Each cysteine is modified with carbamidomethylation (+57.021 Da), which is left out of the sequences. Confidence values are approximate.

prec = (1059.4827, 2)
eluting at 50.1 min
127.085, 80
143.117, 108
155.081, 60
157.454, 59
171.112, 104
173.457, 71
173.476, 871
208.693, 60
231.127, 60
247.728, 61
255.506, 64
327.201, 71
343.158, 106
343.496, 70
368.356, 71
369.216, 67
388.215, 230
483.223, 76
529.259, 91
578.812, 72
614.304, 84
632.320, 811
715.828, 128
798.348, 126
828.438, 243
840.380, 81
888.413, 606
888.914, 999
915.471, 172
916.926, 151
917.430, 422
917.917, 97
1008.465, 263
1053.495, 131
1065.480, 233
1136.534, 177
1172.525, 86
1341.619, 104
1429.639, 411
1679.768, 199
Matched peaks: 632.320: y6 | 828.438: y8 +PV | 915.471: y9 +S | 1429.639: y14 | 171.112: b2 +AV | 529.259: b6 | 614.304: y6-H2O | 143.117: a2
ID: AVVDGSCPCGEASPVPSSVDK (very likely)
Modifications: only the fixed ones; Chemical formula: C86H140N24O34S2; Calculated mass: 2116.9405 Da; Mass error: +4.9 ppm; Intensity explained: 25%; Cleavages seen: 6 of 20; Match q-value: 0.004; Protein match: inorganic diphosphatase (ROHU_023946, A0A498MZ21); Location: 246-266; Species: Labeo rohita; Precursor neutral mass: 2116.951 Da; Residues whose order the peaks leave open: A1-V2, V3-S6, P8-A12, P14-V15, P16-K21

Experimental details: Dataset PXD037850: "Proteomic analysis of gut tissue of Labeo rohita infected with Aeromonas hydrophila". Sample source (organism): Labeo rohita. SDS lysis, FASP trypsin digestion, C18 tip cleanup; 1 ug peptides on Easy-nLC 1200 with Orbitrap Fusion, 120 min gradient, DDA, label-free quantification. Experimental condition: material: intestine tissue; treatment: vehicle (PBS injection); time: 48 hours post infection. Protease used: trypsin. Mass spectrometer: Orbitrap Fusion. Fragmentation method: HCD.